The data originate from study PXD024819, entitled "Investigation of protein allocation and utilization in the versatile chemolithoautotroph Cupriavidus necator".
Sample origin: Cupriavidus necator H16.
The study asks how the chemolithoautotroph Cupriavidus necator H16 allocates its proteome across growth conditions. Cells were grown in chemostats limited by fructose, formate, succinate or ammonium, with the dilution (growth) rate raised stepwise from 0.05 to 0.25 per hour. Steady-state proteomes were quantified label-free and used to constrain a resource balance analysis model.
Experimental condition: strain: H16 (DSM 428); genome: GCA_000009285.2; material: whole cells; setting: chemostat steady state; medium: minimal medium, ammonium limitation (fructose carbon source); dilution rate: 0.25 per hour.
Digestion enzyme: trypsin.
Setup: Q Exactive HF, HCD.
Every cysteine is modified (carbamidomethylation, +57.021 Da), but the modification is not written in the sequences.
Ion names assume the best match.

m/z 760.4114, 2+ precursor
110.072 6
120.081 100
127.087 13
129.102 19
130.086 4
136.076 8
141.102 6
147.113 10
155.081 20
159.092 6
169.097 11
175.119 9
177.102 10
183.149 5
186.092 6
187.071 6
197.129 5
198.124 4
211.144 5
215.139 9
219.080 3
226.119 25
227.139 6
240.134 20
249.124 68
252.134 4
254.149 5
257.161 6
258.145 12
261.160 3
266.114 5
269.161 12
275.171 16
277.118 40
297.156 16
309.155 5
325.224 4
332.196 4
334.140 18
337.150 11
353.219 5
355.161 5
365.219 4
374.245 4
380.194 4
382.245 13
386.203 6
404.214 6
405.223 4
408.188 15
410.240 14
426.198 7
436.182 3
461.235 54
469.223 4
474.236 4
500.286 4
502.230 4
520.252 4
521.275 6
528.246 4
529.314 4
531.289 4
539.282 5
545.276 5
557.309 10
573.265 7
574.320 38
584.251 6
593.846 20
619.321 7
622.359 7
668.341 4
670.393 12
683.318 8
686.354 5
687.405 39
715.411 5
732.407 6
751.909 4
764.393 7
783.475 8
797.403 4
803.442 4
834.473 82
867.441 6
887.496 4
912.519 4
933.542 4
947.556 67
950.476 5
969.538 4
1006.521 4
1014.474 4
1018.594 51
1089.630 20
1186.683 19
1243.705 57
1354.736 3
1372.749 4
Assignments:
120.08 immonium F
127.09 int. GP-CO
129.10 y1-H2O+
130.09 y1-NH3+
141.10 int. PA-CO
147.11 y1+
155.08 int. GP
169.10 int. PA
187.07 int. EG
226.12 int. GPA
240.13 int. PAA
249.12 a2+
257.16 y2-H2O+
258.15 y2-NH3+
261.16 int. LF
275.17 y2+
277.12 b2+
297.16 int. GPAA
332.20 int. ALF
334.14 b3+
353.22 int. PAAL
355.16 int. EGPA
374.25 int. LFL
386.20 y3-H2O+
404.21 y3+
461.24 y4+
474.24 a5+
500.29 int. PAALF
502.23 b5+
573.27 b6+
574.32 y5+
593.85 y11++
622.36 y12++
668.34 b7-H2O+
686.35 b7+
687.41 y6+
834.47 y7+
947.56 y8+
1018.59 y9+
1089.63 y10+
1186.68 y11+
1243.71 y12+
1354.74 y13-H2O+
1372.75 y13+
Match: FEGPAALFLLGEQK
Match probability: 99%
Mods: none; Theoretical neutral mass: 1518.8082 Da; Mass error: +0.0 ppm; Explained intensity: 73%; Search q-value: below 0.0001; Measured neutral mass: 1518.808 Da